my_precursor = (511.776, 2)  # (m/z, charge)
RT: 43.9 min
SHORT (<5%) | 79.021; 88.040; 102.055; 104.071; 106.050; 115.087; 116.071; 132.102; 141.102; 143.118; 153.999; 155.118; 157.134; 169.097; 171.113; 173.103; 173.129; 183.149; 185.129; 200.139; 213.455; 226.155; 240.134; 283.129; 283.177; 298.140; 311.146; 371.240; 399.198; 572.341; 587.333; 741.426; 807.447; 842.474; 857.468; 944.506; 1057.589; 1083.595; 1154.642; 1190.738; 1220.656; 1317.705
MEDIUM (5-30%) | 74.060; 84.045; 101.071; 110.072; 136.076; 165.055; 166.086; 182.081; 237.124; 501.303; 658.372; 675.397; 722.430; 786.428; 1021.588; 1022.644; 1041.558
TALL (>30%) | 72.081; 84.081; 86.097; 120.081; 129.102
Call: VARLM(ox)AQAF - very strong
Modifications: oxidation on M5 | Calculated mass: 1021.5379 Da | Matched intensity: 36% | Bond coverage: 5 of 8 | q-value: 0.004 | From protein: Fanconi anemia group A protein (FANCA, O15360) | Protein positions: 411-419 | Protein's organism: Homo sapiens | Neutral mass: 1021.537 Da | Order not fixed by the main ion series: V1-A2, R3-M5
Peaks accounted for: 72.08 (immonium V), 84.05 (immonium Q-NH3), 86.10 (immonium L/I), 101.07 (immonium Q), 120.08 (immonium F), 143.12 (a2), 166.09 (y1), 171.11 (b2), 237.12 (y2), 587.33 (b5), 658.37 (b6), 722.43 (b7-CH4SO), 786.43 (b7), 857.47 (b8)

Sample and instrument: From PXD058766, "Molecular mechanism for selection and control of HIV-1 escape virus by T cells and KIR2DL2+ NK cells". The study covers Homo sapiens and Human immunodeficiency virus 1. Digestion enzyme: none used. The instrument was Q Exactive HF.